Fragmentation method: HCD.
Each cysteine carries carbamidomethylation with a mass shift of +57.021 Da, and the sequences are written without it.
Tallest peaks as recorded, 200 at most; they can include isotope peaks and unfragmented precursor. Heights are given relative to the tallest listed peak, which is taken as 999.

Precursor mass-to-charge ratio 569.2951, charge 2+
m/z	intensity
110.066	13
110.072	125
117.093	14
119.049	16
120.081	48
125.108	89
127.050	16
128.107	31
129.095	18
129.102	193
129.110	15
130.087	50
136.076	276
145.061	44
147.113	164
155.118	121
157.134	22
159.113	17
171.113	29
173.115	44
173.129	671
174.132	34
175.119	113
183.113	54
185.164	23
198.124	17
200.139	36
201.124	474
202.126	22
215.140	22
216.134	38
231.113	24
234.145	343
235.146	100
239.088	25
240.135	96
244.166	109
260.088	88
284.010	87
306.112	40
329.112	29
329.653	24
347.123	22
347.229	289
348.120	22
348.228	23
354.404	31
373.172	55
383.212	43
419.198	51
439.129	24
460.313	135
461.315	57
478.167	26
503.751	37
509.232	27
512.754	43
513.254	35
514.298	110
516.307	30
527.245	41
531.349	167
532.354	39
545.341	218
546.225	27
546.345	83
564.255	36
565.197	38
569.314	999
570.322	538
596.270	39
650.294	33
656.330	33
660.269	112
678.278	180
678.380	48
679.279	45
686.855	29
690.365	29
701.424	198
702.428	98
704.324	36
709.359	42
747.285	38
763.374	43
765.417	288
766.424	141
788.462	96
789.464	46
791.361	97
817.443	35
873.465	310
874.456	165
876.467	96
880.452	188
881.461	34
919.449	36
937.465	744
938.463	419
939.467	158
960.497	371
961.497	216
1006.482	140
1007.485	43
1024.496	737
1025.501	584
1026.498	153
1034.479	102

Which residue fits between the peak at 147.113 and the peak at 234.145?
That is a gap of 87.032, so it matches serine (S) (residue mass 87.032).

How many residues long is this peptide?
Length: 11 residues.

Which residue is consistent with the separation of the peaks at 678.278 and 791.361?
gap=113.083; residue=leucine or isoleucine (L/I); residue mass=113.084

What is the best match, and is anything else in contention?
LSGDSM[+15.9949]ALLSK
Match confidence: 0.99

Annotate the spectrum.
y1 147.113, y2 234.145, y3 347.229, y4 460.313, y5 531.349, y6 678.380, y7 765.417, y7^2 383.212, y8 880.452, y9 937.465, y10 1024.496, y10^2 512.754, b2 201.124, b4 373.172, b7 678.278, b8 791.361, y1-H2O 129.102, y1-NH3 130.087, y2-H2O 216.134, y9-CH4SO 873.465, y9-H2O 919.449, y10-CH4SO 960.497, y10-H2O 1006.482, y10-H2O^2 503.751, b2-H2O 183.113, b3-H2O 240.135, b7-H2O 660.269, a2 173.129, int(SG-H2O) 127.050, int(SG) 145.061, int(SGD) 260.088, int(SM[+15.9949]A) 306.112, int(SM[+15.9949]AL) 419.198, a2 13C 174.132, b2 13C 202.126, y2 13C 235.146, y4 13C 461.315, y10^2 13C 513.254, y5 13C 532.354, b7 13C 679.279, y7 13C 766.424, y8 13C 881.461, y9 13C 938.463, y9 13C2 939.467, y10-CH4SO 13C 961.497, y10-H2O 13C 1007.485, y10 13C 1025.501, y10 13C2 1026.498

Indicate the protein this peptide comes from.
WD repeat-containing protein WRAP73 (WRAP73, Q9P2S5), residues 425 to 435.

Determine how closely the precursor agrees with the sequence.
The mass error is +0.8 ppm, as the calculated m/z is 569.2946.

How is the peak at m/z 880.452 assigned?
That's y8 at m/z 880.452, in other words the last 8 residues (DSMALLSK), charge 1+.